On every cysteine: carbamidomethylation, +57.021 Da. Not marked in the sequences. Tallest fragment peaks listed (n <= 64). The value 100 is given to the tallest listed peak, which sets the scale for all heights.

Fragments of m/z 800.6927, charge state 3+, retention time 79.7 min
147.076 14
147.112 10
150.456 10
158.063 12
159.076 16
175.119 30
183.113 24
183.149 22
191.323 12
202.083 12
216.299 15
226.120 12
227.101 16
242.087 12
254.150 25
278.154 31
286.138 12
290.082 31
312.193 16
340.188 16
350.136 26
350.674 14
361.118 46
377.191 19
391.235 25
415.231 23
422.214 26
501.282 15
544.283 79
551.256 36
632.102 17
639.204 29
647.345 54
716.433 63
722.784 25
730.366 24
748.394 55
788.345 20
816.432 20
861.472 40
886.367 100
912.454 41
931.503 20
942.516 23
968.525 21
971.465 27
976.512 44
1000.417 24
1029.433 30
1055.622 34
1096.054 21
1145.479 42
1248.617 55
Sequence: HNGIEYGDMQLICEAYDIMK, 0.90
Modified residues: only the fixed ones | Elemental formula: C103H158N26O34S3 | Precursor error: -1.4 ppm | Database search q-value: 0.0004 | Measured neutral mass: 2399.056 Da | Termini: one end was not made by the enzyme
Peaks accounted for: 147.112 [y1] | 278.154 [y2] | 391.235 [y3] | 1029.433 [y8] | 422.214 [b4] | 551.256 [b5] | 886.367 [b8] | 1145.479 [b10] | 350.136 [int(EYG)] | 361.118 [int(CEA)]

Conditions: The biological source of the sample is Madurella mycetomatis. Madurella mycetomatis grain formation was studied in a Galleria mellonella larval infection model by transcriptomics. The sample: strain: MM55; material: mycelia; treatment: iron limitation; time: 7 days; medium: iron-deplete yeast nitrogen base with glucose and glutamine, pH 6.5; extract: SDS lysate, FASP tryptic digest. Proteins were digested with trypsin. Run on Q Exactive, fragmented with HCD.